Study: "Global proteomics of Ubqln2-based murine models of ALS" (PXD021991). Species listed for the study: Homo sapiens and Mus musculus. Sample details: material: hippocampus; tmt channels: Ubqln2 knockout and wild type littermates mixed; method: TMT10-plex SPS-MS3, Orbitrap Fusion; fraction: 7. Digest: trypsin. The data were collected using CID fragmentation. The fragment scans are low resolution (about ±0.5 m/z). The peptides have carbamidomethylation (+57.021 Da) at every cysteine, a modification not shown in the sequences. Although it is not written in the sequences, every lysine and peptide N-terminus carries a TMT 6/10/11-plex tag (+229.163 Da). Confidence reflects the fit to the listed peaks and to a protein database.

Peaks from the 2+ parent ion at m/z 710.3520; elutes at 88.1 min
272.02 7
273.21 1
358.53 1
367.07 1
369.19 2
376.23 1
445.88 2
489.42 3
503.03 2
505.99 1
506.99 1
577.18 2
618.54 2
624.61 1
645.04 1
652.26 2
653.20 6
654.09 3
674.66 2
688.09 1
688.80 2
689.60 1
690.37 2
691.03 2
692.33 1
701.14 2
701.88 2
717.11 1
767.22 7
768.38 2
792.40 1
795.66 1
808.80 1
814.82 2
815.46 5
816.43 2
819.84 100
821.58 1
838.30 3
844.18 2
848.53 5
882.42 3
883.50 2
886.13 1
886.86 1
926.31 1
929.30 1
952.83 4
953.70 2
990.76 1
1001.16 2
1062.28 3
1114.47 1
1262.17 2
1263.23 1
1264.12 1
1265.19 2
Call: QMYDAYIMR
Probability correct: 0.90
PTMs: only the fixed ones
Precursor error: +0.4 ppm
Intensity explained: 11%
Bond coverage: 3 of 8
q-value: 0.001
Protein's organism: Mus musculus
Residues whose order the peaks leave open: M2-D4, Y6-R9
Peak identities:
653.20  y5
654.09  y5 isotope
767.22  b4
768.38  b4 isotope
838.30  b5
1062.28  y8